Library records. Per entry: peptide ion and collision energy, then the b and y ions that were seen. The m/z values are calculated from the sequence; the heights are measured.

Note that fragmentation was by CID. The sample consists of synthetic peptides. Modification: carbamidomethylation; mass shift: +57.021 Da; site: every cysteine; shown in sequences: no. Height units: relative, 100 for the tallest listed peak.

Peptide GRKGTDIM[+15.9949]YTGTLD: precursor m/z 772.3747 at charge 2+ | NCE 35
247.129;3 y_2
342.225;2 b_3
405.198;3 y_4
500.294;3 b_5
506.246;7 y_5
519.755;2 b_9²⁺
570.279;9 b_10²⁺
598.790;12 b_11²⁺
615.321;34 b_6
649.314;33 b_12²⁺
665.813;5 y_12²⁺
669.309;9 y_6
705.856;100 b_13²⁺
728.405;22 b_7
743.864;2 y_13²⁺
816.344;3 y_7
875.440;17 b_8
929.428;9 y_8
1038.504;19 b_9
1139.551;9 b_10
1196.573;5 b_11
1297.620;3 b_12

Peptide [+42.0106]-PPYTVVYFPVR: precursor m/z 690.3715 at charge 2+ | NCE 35
237.123;2 b_2
341.190;2 y_5²⁺
371.240;24 y_3
400.187;4 b_3
501.234;10 b_4
518.309;65 y_4
572.313;1 y_9²⁺
600.303;15 b_5
620.840;2 y_10²⁺
681.372;100 y_5
699.371;27 b_6
780.440;47 y_6
862.435;45 b_7
879.509;12 y_7
980.556;6 y_8
1009.503;19 b_8
1205.624;2 b_10
1240.672;8 y_10

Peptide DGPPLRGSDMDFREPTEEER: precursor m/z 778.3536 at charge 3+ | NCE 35
304.162;10 y_2
380.677;1 y_6²⁺
433.204;3 y_3
596.783;100 y_9²⁺
719.817;32 y_11²⁺
722.836;4 b_13²⁺
760.347;19 y_6
849.357;3 y_14²⁺
889.390;10 y_7
895.427;15 b_9
950.928;4 b_17²⁺
1015.450;16 b_18²⁺
1026.467;19 b_10
1079.971;7 b_19²⁺
1081.003;3 y_18²⁺
1141.494;49 b_11